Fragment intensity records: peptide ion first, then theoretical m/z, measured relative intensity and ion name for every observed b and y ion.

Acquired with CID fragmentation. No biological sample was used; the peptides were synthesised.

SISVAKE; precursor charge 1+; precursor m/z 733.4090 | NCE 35
276.1554[68] y2+
288.1554[10] b3+
347.1925[90] y3+
387.2238[27] b4+
446.2609[37] y4+
458.2609[95] b5+
533.2930[100] y5+
586.3559[32] b6+

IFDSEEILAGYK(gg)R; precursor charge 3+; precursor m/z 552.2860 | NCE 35
175.1190[2] y1+
261.1598[11] b2+
290.6637[2] y3++
319.1745[2] y4++
354.6930[5] y5++
376.1867[3] b3+
411.2350[6] y6++
417.2568[6] y2+
463.2187[14] b4+
467.7771[4] y7++
532.2984[5] y8++
580.3202[6] y3+
592.2613[2] b5+
596.8196[4] y9++
637.3416[23] y4+
640.3357[6] y10++
697.8492[100] y11++
708.3787[17] y5+
721.3039[8] b6+
740.8696[3] b12++
771.3834[17] y12++
821.4628[4] y6+
834.3880[10] b7+
947.4720[3] b8+

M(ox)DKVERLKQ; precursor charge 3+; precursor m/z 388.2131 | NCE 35
147.0764[18] y1+
263.0696[8] b2+
272.6819[13] y4++
310.1414[8] b5++
337.2032[10] y5++
444.7340[8] b7++
450.7849[41] y7++
490.2330[5] b4+
508.7815[100] b8++
619.2756[3] b5+
772.4676[5] y6+

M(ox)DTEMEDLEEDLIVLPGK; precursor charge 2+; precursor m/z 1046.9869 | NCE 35
301.1870[23] y3+
364.1173[2] b3+
414.2711[56] y4+
493.1599[7] b4+
513.3395[25] y5+
624.2004[3] b5+
626.4236[12] y6+
735.3903[3] y13++
739.5076[11] y7+
753.2430[7] b6+
854.5346[12] y8+
868.2699[7] b7+
981.3540[18] b8+
983.5771[16] y9+
1110.3966[8] b9+
1112.6198[23] y10+
1225.7039[11] y11+
1239.4392[5] b10+
1340.7307[27] y12+
1354.4661[12] b11+
1467.5502[16] b12+
1469.7733[18] y13+
1580.6343[36] b13+
1600.8138[12] y14+
1679.7026[90] b14+
1729.8564[7] y15+
1792.7867[100] b15+
1830.9042[2] y16+
1889.8395[1] b16+

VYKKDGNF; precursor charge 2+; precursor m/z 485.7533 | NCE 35
166.0863[3] y1+
263.1390[19] b2+
346.1923[5] b6++
354.6874[19] y6++
391.2340[3] b3+
403.2138[20] b7++
436.2191[65] y7++
452.1776[3] y4+
519.3289[3] b4+
580.2725[26] y5+
634.3559[4] b5+
691.3774[19] b6+
708.3675[100] y6+
805.4203[4] b7+
871.4308[12] y7+

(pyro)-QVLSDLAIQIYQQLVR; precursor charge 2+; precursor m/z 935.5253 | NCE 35
274.1874[7] y2+
324.1918[6] b3+
387.2714[15] y3+
411.2238[12] b4+
515.3300[26] y4+
524.3009[15] y8++
526.2507[19] b5+
580.8430[1] y9++
616.3615[1] y10++
639.3348[28] b6+
643.3886[35] y5+
710.3719[87] b7+
730.4170[1] y12++
773.9330[2] y13++
806.4519[72] y6+
823.4560[62] b8+
830.4750[5] y14++
880.0093[6] y15++
919.5359[33] y7+
951.5146[4] b9+
1047.5946[100] y8+
1064.5986[58] b10+
1160.6786[32] y9+
1227.6620[21] b11+
1231.7157[22] y10+
1344.7998[2] y11+
1355.7206[3] b12+
1483.7792[7] b13+
1596.8632[22] b14+
1695.9316[28] b15+

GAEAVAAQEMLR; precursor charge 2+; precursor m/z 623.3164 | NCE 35
175.1190[1] y1+
258.1085[4] b3+
288.2030[18] y2+
329.1456[14] b4+
419.2435[16] y3+
428.2140[34] b5+
459.2473[2] y8++
494.7658[16] y9++
499.2511[33] b6+
548.2861[29] y4+
559.2872[11] y10++
570.2882[31] b7+
594.8057[9] y11++
676.3447[35] y5+
698.3468[16] b8+
747.3818[67] y6+
818.4189[100] y7+
827.3893[17] b9+
917.4873[20] y8+
958.4299[23] b10+
988.5244[7] y9+
1071.5139[31] b11+

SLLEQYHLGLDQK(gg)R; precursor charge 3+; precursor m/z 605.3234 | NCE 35
201.1234[5] b2+
314.2074[3] b3+
415.7276[1] y6++
443.2500[2] b4+
472.2696[2] y7++
521.2719[2] b9++
540.7991[4] y8++
545.3154[2] y3+
571.3086[2] b5+
577.8138[4] b10++
622.3307[7] y9++
660.3423[3] y4+
686.3600[8] y10++
734.3719[1] b6+
750.8813[19] y11++
807.4233[100] y12++